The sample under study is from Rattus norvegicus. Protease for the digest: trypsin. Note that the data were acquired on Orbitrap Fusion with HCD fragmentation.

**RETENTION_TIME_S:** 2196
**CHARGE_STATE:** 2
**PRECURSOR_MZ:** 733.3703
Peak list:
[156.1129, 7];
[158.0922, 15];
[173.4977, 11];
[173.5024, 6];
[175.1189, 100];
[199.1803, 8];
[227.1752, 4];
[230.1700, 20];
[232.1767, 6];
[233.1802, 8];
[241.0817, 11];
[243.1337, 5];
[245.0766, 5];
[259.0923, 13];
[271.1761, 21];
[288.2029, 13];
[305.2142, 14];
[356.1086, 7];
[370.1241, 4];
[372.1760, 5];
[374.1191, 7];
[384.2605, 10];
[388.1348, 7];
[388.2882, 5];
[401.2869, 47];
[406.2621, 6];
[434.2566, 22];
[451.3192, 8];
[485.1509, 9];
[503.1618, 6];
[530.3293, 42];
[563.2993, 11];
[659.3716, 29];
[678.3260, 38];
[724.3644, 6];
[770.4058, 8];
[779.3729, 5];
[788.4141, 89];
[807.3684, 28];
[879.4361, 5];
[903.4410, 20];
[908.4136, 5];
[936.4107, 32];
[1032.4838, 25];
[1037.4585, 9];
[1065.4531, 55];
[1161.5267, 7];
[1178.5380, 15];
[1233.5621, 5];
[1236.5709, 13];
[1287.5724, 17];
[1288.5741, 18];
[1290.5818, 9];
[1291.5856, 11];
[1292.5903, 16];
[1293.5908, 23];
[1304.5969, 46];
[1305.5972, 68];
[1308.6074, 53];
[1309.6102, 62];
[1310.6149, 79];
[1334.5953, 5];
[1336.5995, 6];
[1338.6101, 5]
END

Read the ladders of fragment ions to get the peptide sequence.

With a charge of 2+, the precursor at m/z 733.3703 amounts to 1464.726 Da as a neutral molecule.

Reading the y ions from the C-terminus, with water plus a proton (19.018) as the start:
y1 175.1189: +156.1011 = R
y2 288.2029: +113.0840 = L/I
y3 401.2869: +113.0840 = L/I
y4 530.3293: +129.0424 = E
y5 659.3716: +129.0423 = E
y6 788.4141: +129.0425 = E
y7 903.4410: +115.0269 = D
y8 1032.4838: +129.0428 = E
Difference between MH+ and the last y ion: 433.25 = E with the terminal +304.21

Starting from a proton (1.007), the b series reads from the N-terminus:
b1 434.2566: +433.2493 = E with the terminal +304.21
b2 563.2993: +129.0427 = E
b3 678.3260: +115.0267 = D
b4 807.3684: +129.0424 = E
b5 936.4107: +129.0423 = E
b6 1065.4531: +129.0424 = E
b7 1178.5380: +113.0849 = L/I
The gap from the last b ion to the whole peptide (MH+, less water) is 269.18, which corresponds to a gap consistent with L/I + R

We match the spectrum to [TMTpro]-EEDEEELLR, calculated mass 1464.727 Da. Note that the steps do not separate L from I.

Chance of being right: 0.99
Annotated peaks: 175.12 [y1] | 288.20 [y2] | 401.29 [y3] | 530.33 [y4] | 659.37 [y5] | 788.41 [y6] | 903.44 [y7] | 1032.48 [y8] | 434.26 [b1] | 563.30 [b2] | 678.33 [b3] | 807.37 [b4] | 936.41 [b5] | 1065.45 [b6] | 1178.54 [b7] | 158.09 [y1-17] | 271.18 [y2-17] | 384.26 [y3-17] | 770.41 [y6-18] | 406.26 [a1] | 779.37 [a4] | 908.41 [a5] | 1037.46 [a6] | 724.36 [precursor-18^2] | 199.18 [int LL-28] | 227.18 [int LL] | 241.08 [int EE-18] | 243.13 [int EL] | 245.08 [int ED] | 259.09 [int EE] | 356.11 [int EDE-18] | 370.12 [int EEE-18] | 372.18 [int EEL] | 374.12 [int EDE] | 388.13 [int EEE] | 503.16 [int EDEE] | 305.21 [intact tag]